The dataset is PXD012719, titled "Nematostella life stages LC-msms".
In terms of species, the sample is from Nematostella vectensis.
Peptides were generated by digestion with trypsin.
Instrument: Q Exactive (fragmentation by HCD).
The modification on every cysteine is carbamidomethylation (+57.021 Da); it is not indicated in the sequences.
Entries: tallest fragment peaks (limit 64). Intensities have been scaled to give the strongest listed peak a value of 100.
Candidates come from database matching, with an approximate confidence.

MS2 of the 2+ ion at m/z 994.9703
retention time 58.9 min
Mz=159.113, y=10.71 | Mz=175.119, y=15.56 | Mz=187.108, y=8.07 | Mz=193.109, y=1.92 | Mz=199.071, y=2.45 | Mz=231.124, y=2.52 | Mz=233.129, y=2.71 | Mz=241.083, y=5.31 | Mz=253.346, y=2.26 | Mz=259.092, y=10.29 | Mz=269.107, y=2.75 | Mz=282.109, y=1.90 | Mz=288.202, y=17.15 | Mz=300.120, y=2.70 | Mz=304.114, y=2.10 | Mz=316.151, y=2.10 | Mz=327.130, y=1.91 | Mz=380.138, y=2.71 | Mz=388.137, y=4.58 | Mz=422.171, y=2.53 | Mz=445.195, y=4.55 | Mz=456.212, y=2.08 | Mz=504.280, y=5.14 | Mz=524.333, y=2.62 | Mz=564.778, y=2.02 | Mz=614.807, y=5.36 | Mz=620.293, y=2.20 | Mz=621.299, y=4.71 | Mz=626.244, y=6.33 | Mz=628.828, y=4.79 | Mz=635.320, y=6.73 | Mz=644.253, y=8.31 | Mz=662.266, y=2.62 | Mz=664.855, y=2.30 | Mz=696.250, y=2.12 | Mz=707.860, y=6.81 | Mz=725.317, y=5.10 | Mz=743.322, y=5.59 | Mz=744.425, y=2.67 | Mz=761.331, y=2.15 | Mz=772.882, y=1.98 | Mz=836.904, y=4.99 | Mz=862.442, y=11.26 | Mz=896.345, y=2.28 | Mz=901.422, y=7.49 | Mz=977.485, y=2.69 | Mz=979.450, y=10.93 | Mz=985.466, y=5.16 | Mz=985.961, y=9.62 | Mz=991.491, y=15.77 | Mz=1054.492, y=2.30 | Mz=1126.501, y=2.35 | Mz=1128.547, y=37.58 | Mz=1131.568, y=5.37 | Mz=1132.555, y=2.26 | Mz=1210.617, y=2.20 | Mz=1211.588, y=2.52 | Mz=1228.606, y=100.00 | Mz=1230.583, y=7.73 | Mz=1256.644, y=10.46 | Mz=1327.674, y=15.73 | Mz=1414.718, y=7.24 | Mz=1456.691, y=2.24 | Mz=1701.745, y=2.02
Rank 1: GASESTEVPGGGSEGYHVLR
Est. probability: 0.90
Mass error: +1.3 ppm
Matched intensity: 45%
Source protein: PDZ GRASP-type domain-containing protein (NEMVEDRAFT_v1g80798, A7RGG6)
Position in protein: 2-21
Taxon: Nematostella vectensis
Neutral mass: 1987.926 Da
Residues the ladder does not order: G1-T6, G10-E14, G15-Y16, H17-V18
Ion assignments:
Mz=159.113, y=10.71, ion=unassigned | Mz=175.119, y=15.56, ion=y1 | Mz=187.108, y=8.07, ion=unassigned | Mz=193.109, y=1.92, ion=unassigned | Mz=199.071, y=2.45, ion=unassigned | Mz=231.124, y=2.52, ion=unassigned | Mz=233.129, y=2.71, ion=unassigned | Mz=241.083, y=5.31, ion=unassigned | Mz=253.346, y=2.26, ion=unassigned | Mz=259.092, y=10.29, ion=unassigned | Mz=269.107, y=2.75, ion=unassigned | Mz=282.109, y=1.90, ion=unassigned | Mz=288.202, y=17.15, ion=y2 | Mz=300.120, y=2.70, ion=unassigned | Mz=304.114, y=2.10, ion=internal-SES | Mz=316.151, y=2.10, ion=unassigned | Mz=327.130, y=1.91, ion=b4-18 | Mz=380.138, y=2.71, ion=unassigned | Mz=388.137, y=4.58, ion=unassigned | Mz=422.171, y=2.53, ion=unassigned | Mz=445.195, y=4.55, ion=unassigned | Mz=456.212, y=2.08, ion=unassigned | Mz=504.280, y=5.14, ion=unassigned | Mz=524.333, y=2.62, ion=y4 | Mz=564.778, y=2.02, ion=unassigned | Mz=614.807, y=5.36, ion=y12^2+ | Mz=620.293, y=2.20, ion=unassigned | Mz=621.299, y=4.71, ion=unassigned | Mz=626.244, y=6.33, ion=unassigned | Mz=628.828, y=4.79, ion=unassigned | Mz=635.320, y=6.73, ion=unassigned | Mz=644.253, y=8.31, ion=b7-18 | Mz=662.266, y=2.62, ion=b7 | Mz=664.855, y=2.30, ion=unassigned | Mz=696.250, y=2.12, ion=unassigned | Mz=707.860, y=6.81, ion=unassigned | Mz=725.317, y=5.10, ion=unassigned | Mz=743.322, y=5.59, ion=b8-18 | Mz=744.425, y=2.67, ion=y6 | Mz=761.331, y=2.15, ion=b8 | Mz=772.882, y=1.98, ion=unassigned | Mz=836.904, y=4.99, ion=unassigned | Mz=862.442, y=11.26, ion=unassigned | Mz=896.345, y=2.28, ion=unassigned | Mz=901.422, y=7.49, ion=unassigned | Mz=977.485, y=2.69, ion=unassigned | Mz=979.450, y=10.93, ion=unassigned | Mz=985.466, y=5.16, ion=unassigned | Mz=985.961, y=9.62, ion=precursor-18^2+ | Mz=991.491, y=15.77, ion=unassigned | Mz=1054.492, y=2.30, ion=unassigned | Mz=1126.501, y=2.35, ion=unassigned | Mz=1128.547, y=37.58, ion=unassigned | Mz=1131.568, y=5.37, ion=y11 | Mz=1132.555, y=2.26, ion=unassigned | Mz=1210.617, y=2.20, ion=y12-18 | Mz=1211.588, y=2.52, ion=y12-17 | Mz=1228.606, y=100.00, ion=y12 | Mz=1230.583, y=7.73, ion=unassigned | Mz=1256.644, y=10.46, ion=unassigned | Mz=1327.674, y=15.73, ion=y13 | Mz=1414.718, y=7.24, ion=unassigned | Mz=1456.691, y=2.24, ion=y14 | Mz=1701.745, y=2.02, ion=b18